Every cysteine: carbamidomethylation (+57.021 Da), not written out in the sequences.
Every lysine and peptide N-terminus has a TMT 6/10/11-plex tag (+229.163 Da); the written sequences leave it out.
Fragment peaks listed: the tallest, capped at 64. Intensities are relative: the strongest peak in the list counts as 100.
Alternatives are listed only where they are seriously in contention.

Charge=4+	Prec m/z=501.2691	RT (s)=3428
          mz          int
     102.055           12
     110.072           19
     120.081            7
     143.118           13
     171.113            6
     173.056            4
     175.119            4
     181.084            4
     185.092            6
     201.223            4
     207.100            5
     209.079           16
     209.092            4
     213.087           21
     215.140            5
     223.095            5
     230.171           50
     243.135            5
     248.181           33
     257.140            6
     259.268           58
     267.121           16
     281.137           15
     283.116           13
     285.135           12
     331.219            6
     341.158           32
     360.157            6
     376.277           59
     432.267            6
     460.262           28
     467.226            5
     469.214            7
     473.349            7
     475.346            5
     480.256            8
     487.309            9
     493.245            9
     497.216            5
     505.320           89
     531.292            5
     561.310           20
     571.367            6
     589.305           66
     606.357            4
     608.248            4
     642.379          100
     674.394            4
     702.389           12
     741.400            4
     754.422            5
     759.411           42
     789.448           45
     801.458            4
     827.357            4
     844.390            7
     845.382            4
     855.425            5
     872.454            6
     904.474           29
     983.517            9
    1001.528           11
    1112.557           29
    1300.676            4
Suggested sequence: TEELGIEPDFHEK
Confidence: high, 99%
Alternatives: none in contention
Modifications: only the fixed ones
Molecular formula: C84[13C]8H142N18[15N]2O29
Theoretical neutral mass: 2001.0461 Da
Mass error: +0.6 ppm
Bonds covered: 10 of 12
Source protein: Lon protease 1 (lon1, P37945)
Position in protein: 647-659
Order taken from the database: I6-P8
Peaks accounted for: 642.38 y3+; 505.32 y2+; 589.31 b3+; 376.28 y1+; 230.17 whole tag; 789.45 y4+; 759.41 b5+; 904.47 y5+; 1112.56 y7-H2O+; 460.26 b2+; 213.09 int(PD); 561.31 a3+; 110.07 Imm-H; 143.12 int(LG-CO); 702.39 b4+; 285.14 int(FH); 102.06 Imm-E; 1001.53 precursor++; 487.31 y2-H2O+; 120.08 Imm-F; 257.14 int(FH-CO); 171.11 int(LG); 360.16 int(PDF); 331.22 b1+; 185.09 int(PD-CO); 432.27 a2+; 497.22 int(PDFH); 215.14 int(EL-CO); 243.14 int(EL); 741.40 b5-H2O+; 1300.68 y9+; 674.39 a4+

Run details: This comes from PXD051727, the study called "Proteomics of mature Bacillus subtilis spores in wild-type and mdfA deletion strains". The sample under study is from Bacillus subtilis PY79. Recorded for this sample: strain: PY79; material: mature spores; extract: high pH reversed-phase peptide fraction; fraction: 1. Enzyme: trypsin. Source instrument: Orbitrap Fusion.